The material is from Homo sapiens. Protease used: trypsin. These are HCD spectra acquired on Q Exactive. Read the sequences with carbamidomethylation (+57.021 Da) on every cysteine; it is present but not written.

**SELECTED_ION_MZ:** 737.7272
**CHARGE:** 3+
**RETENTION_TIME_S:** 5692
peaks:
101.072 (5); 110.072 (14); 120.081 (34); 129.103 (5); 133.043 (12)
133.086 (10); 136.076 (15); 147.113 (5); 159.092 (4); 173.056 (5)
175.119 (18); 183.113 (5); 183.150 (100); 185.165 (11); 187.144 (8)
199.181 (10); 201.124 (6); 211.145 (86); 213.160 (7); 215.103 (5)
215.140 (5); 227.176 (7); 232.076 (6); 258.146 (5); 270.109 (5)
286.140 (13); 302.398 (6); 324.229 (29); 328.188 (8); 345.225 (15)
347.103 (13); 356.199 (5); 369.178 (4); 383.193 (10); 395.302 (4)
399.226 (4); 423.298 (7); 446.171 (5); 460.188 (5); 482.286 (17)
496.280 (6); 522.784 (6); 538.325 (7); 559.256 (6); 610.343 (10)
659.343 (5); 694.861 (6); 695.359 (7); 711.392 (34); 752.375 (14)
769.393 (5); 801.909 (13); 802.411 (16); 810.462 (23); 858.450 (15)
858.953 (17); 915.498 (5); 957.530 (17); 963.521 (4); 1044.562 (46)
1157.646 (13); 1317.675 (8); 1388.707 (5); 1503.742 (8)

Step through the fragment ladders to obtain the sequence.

The precursor appears at m/z 737.7272 with charge 3+; its neutral mass is 2210.160 Da.

y ions read from the C-terminal end; the starting point is water plus a proton (19.018):
y1 175.119: +156.101 = R
y3 345.225: +170.106 = a gap consistent with A + V, or G + L/I
y4 482.286: +137.061 = H
y5 610.343: +128.057 = Q
y6 711.392: +101.049 = T
y7 810.462: +99.070 = V
y8 957.530: +147.068 = F
y9 1044.562: +87.032 = S
y10 1157.646: +113.084 = L/I
y11 1317.675: +160.029 = C(+57.02)
y12 1388.707: +71.032 = A
y13 1503.742: +115.035 = D
From the last y ion to the whole peptide (MH+): 707.43 = an unassigned stretch

b series (read from the N-terminus; start 1.007, a proton):
b2 173.056: +172.049 = a gap consistent with D + G
b3 286.140: +113.084 = L/I
b4 383.193: +97.053 = P
b5 496.280: +113.087 = L/I

From b 496.280, y 1503.742 and the neutral mass: 212.15 = a gap consistent with L/I + V

Result: [172.049]LPL[212.15]DACLSFVTQH[170.106]R, incomplete where a mass is shown. Any L could be I.

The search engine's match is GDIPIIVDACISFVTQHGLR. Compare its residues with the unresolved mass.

Gap 172.049 -> GD (172.048)
Gap 212.15 -> IV (212.152)
Gap 170.106 -> GL (170.106)
Total: 2210.152 Da calculated, 2210.160 Da from the precursor.

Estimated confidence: 99%
Explained peaks: y(1) = 175.119; y(3) = 345.225; y(4) = 482.286; y(5) = 610.343; y(6) = 711.392; y(6)²⁺ = 356.199; y(7) = 810.462; y(8) = 957.530; y(9) = 1044.562; y(9)²⁺ = 522.784; y(10) = 1157.646; y(11) = 1317.675; y(11)²⁺ = 659.343; y(12) = 1388.707; y(12)²⁺ = 694.861; y(13) = 1503.742; y(13)²⁺ = 752.375; y(14)²⁺ = 801.909; y(15)²⁺ = 858.450; y(17)²⁺ = 963.521; b(2) = 173.056; b(3) = 286.140; b(4) = 383.193; b(5) = 496.280; a(3) = 258.146; internal-IS-H2O = 183.113; internal-IP-CO = 183.150; internal-IV-CO = 185.165; internal-II-CO = 199.181; internal-IS = 201.124; internal-IP = 211.145; internal-IV = 213.160; internal-VD = 215.103; internal-II = 227.176; internal-AC = 232.076; internal-IPI = 324.229; internal-IVD = 328.188; internal-DAC = 347.103; internal-IVDA = 399.226; internal-PIIV = 423.298; internal-VDAC = 446.171; internal-DACI = 460.188; internal-PIIVD = 538.325; Imm-Q = 101.072; Imm-H = 110.072; Imm-F = 120.081; Imm-C(cam) = 133.043; y(12)²⁺ 13C = 695.359; y(14)²⁺ 13C = 802.411; y(15)²⁺ 13C = 858.953